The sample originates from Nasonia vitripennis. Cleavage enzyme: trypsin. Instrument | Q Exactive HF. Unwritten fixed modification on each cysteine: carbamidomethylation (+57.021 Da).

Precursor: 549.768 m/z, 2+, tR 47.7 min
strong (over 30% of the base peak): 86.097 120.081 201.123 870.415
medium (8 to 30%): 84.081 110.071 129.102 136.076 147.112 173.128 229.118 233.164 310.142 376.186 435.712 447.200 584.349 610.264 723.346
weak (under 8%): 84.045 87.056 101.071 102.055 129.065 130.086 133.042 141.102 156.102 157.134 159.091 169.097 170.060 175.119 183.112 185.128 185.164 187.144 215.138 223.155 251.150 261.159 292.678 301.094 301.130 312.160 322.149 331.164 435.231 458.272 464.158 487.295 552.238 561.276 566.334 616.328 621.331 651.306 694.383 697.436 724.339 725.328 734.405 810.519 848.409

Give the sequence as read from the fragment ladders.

The precursor at m/z 549.768, charge 2+, has a neutral mass of 1097.521 Da.

For the y series, read from the C-terminus and start from water plus a proton (19.018):
y1 147.112: +128.094 = K
y2 310.142: +163.030 = M(+31.99)
y3 447.200: +137.058 = H
y4 610.264: +163.064 = Y
y5 723.346: +113.082 = L/I
y6 870.415: +147.069 = F
The last y ion falls 228.11 short of MH+, which corresponds to a gap that fits D + L/I, or E + V (order open)

b ladder (N-terminus first), start = proton (1.007):
b2 229.118: +228.111 = a gap that fits D + L/I, or E + V, or M + P (order open)
b3 376.186: +147.068 = F

The steps fix <gap 228.111>FLYHM(+31.99)K, where a mass stands for residues that they leave open. Any L could be I.

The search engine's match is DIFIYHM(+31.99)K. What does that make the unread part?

- DI: calculated 228.111, observed 228.111
The peptide's calculated mass is 1097.522 Da.

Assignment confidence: 90%
Marked peaks: immonium K-NH3 = 84.081, immonium L/I = 86.097, immonium H = 110.071, immonium F = 120.081, y1-H2O+ = 129.102, y1-NH3+ = 130.086, immonium Y = 136.076, y1+ = 147.112, a2+ = 201.123, b2+ = 229.118, int(IF-CO) = 233.164, int(IF) = 261.159, int(HM(+31.99)) = 301.094, int(YH) = 301.130, y2+ = 310.142, b3+ = 376.186, y6++ = 435.712, y3+ = 447.200, int(YHM(+31.99)) = 464.158, int(FIYH) = 561.276, y4+ = 610.264, y5+ = 723.346, y6+ = 870.415